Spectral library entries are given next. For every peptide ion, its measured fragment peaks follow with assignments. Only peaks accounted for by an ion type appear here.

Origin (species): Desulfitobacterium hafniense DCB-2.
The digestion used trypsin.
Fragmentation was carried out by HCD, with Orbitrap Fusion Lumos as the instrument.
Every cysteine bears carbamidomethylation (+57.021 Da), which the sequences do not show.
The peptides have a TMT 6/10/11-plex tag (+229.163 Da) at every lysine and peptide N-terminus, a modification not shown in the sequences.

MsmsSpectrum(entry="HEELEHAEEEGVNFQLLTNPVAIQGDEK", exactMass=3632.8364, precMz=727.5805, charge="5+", msms={
    101.072: (7, "Imm-Q"),
    110.072: (17, "Imm-H"),
    120.082: (60, "Imm-F"),
    169.135: (21, "int(PV-CO)"),
    197.130: (19, "int(PV)"),
    212.105: (8, "int(NP)"),
    214.157: (3, "int(QL-CO)"),
    216.100: (8, "int(TN)"),
    230.172: (31, "tag ion"),
    234.126: (9, "int(NF-CO)"),
    242.152: (6, "int(QL)"),
    262.121: (6, "int(NF)"),
    268.168: (23, "int(PVA)"),
    276.137: (10, "int(FQ)"),
    311.174: (10, "int(NPV)"),
    367.233: (6, "b(1)"),
    376.279: (47, "y(1)"),
    381.253: (5, "int(PVAI)"),
    382.212: (5, "int(NPVA)"),
    390.181: (5, "int(NFQ)"),
    394.215: (10, "y(5)-H2O²⁺"),
    487.313: (10, "y(2)-H2O"),
    496.278: (6, "b(2)"),
    502.759: (34, "b(6)²⁺"),
    505.323: (46, "y(2)"),
    507.238: (4, "b(11)³⁺"),
    538.277: (22, "b(7)²⁺"),
    593.343: (4, "y(9)²⁺"),
    602.799: (31, "b(8)²⁺"),
    620.351: (16, "y(3)"),
    625.320: (15, "b(3)"),
    627.300: (6, "b(14)³⁺"),
    667.321: (36, "b(9)²⁺"),
    677.373: (79, "y(4)"),
    731.842: (31, "b(10)²⁺"),
    738.405: (14, "b(4)"),
    751.348: (12, "b(11)-H2O²⁺"),
    760.353: (100, "b(11)²⁺"),
    787.421: (6, "y(5)-H2O"),
    788.406: (21, "y(5)-NH3"),
    800.883: (5, "b(12)-H2O²⁺"),
    805.433: (35, "y(5)"),
    809.888: (38, "b(12)²⁺"),
    839.453: (7, "a(5)"),
    857.904: (6, "b(13)-H2O²⁺"),
    866.910: (70, "b(13)²⁺"),
    867.454: (30, "b(5)"),
    918.518: (19, "y(6)"),
    940.445: (22, "b(14)²⁺"),
    972.530: (4, "y(7)-NH3"),
    989.555: (24, "y(7)"),
    995.963: (7, "b(15)-NH3²⁺"),
    1004.481: (20, "b(15)²⁺"),
    1061.016: (5, "b(16)²⁺"),
    1075.546: (12, "b(7)"),
    1185.677: (8, "y(9)"),
    1204.590: (8, "b(8)"),
    1333.632: (4, "b(9)"),
    1462.675: (4, "b(10)")
})
Match probability: 99%

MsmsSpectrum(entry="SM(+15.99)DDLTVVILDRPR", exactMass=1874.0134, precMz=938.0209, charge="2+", msms={
    175.120: (26, "y(1)"),
    230.172: (78, "tag ion"),
    254.163: (19, "y(2)-H2O"),
    255.147: (19, "y(2)-NH3"),
    272.174: (88, "y(2)"),
    289.210: (41, "a(1)"),
    317.205: (29, "b(1)"),
    400.243: (9, "b(2)-CH4SO"),
    410.265: (14, "y(3)-H2O"),
    411.249: (39, "y(3)-NH3"),
    428.276: (93, "y(3)"),
    515.271: (53, "b(3)-CH4SO"),
    579.270: (9, "b(3)"),
    630.298: (100, "b(4)-CH4SO"),
    639.361: (7, "y(5)-NH3"),
    648.888: (9, "y(11)²⁺"),
    656.389: (6, "y(5)"),
    694.297: (13, "b(4)"),
    743.383: (25, "b(5)-CH4SO"),
    752.447: (6, "y(6)-NH3"),
    769.474: (10, "y(6)"),
    844.431: (36, "b(6)-CH4SO"),
    851.516: (9, "y(7)-NH3"),
    868.543: (14, "y(7)"),
    906.021: (71, "p-CH4SO²⁺"),
    908.427: (8, "b(6)"),
    943.500: (37, "b(7)-CH4SO"),
    967.614: (9, "y(8)"),
    1007.502: (7, "b(7)"),
    1042.569: (52, "b(8)-CH4SO"),
    1051.634: (13, "y(9)-NH3"),
    1068.661: (9, "y(9)"),
    1106.564: (7, "b(8)"),
    1155.656: (21, "b(9)-CH4SO"),
    1163.735: (7, "y(10)-H2O"),
    1164.719: (30, "y(10)-NH3"),
    1181.744: (28, "y(10)"),
    1278.760: (7, "y(11)-H2O"),
    1279.745: (17, "y(11)-NH3"),
    1296.772: (21, "y(11)"),
    1383.766: (27, "b(11)-CH4SO"),
    1539.865: (6, "b(12)-CH4SO")
})
Match probability: 99%

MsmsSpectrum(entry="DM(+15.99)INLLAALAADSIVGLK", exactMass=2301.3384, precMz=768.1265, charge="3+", msms={
    115.087: (3, "int(AA-CO)"),
    143.082: (6, "int(AA)"),
    157.135: (6, "int(LA-CO)"),
    185.130: (12, "int(LA)"),
    203.068: (3, "int(DS)"),
    230.172: (27, "tag ion"),
    256.094: (5, "int(ADS-H2O)"),
    256.167: (13, "int(LAA)"),
    258.110: (5, "int(AAD)"),
    274.106: (5, "int(ADS)"),
    327.204: (3, "int(AALA)"),
    345.143: (2, "int(AADS)"),
    345.199: (4, "b(1)"),
    371.194: (3, "int(LAAD)"),
    376.278: (55, "y(1)"),
    489.363: (30, "y(2)"),
    492.236: (7, "b(2)"),
    541.323: (3, "b(3)-CH4SO"),
    546.385: (100, "y(3)"),
    605.321: (7, "b(3)"),
    645.454: (83, "y(4)"),
    655.364: (5, "b(4)-CH4SO"),
    719.364: (58, "b(4)"),
    758.538: (13, "y(5)"),
    832.449: (97, "b(5)"),
    845.571: (12, "y(6)"),
    881.535: (9, "b(6)-CH4SO"),
    943.581: (2, "y(7)-NH3"),
    945.533: (23, "b(6)"),
    952.572: (9, "b(7)-CH4SO"),
    960.598: (14, "y(7)"),
    988.573: (2, "a(7)"),
    1016.570: (27, "b(7)"),
    1023.610: (13, "b(8)-CH4SO"),
    1031.634: (12, "y(8)"),
    1087.608: (47, "b(8)"),
    1102.673: (9, "y(9)"),
    1136.695: (4, "b(9)-CH4SO"),
    1200.694: (7, "b(9)"),
    1526.819: (3, "b(13)-H2O")
})
Match probability: 99%